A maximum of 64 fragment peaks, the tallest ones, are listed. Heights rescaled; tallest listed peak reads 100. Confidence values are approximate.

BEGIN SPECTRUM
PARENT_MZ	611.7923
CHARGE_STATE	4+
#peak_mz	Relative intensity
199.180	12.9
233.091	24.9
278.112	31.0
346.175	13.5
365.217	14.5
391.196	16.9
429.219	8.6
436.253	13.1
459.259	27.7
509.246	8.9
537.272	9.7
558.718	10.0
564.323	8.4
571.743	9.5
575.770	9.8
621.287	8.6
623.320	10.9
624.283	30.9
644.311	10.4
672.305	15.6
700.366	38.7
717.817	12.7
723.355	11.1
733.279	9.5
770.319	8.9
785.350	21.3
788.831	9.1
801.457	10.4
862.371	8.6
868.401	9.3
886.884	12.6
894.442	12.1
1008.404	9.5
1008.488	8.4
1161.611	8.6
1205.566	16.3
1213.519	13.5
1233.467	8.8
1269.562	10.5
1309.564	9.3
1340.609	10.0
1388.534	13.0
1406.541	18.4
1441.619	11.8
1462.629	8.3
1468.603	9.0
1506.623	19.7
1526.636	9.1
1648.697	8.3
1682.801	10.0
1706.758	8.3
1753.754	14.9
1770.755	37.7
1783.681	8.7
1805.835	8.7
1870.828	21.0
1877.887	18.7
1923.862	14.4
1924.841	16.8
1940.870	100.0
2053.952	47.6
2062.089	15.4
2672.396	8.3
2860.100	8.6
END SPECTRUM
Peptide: YNLIAVSNHYGGM[Oxidation]GGGHYTAFAK [very high]
Modifications: oxidation on M13
Matched intensity: 39%
Bond coverage: 11 of 22
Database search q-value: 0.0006
Taxon: Mus musculus
Neutral mass: 2443.140 Da
Peak labels: {"278.112": "b2", "365.217": "y3", "391.196": "b3", "436.253": "y4", "700.366": "y6", "785.350": "y15^2", "894.442": "y8", "1008.488": "y10", "1205.566": "y13-CH4SO", "1269.562": "y13", "1706.758": "y17-CH4SO", "1770.755": "y17", "1805.835": "y18-CH4SO", "1940.870": "y19", "2053.952": "y20"}

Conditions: The sample was sourced from Mus musculus. Recorded for this sample: treatment: proximity-dependent biotinylation of Lima1 interactors; extract: anti-biotin antibody enrichment of biotinylated peptides. Digestion protease: trypsin. Measured on timsTOF Pro. Note that fragments of known charge are reported as if singly charged.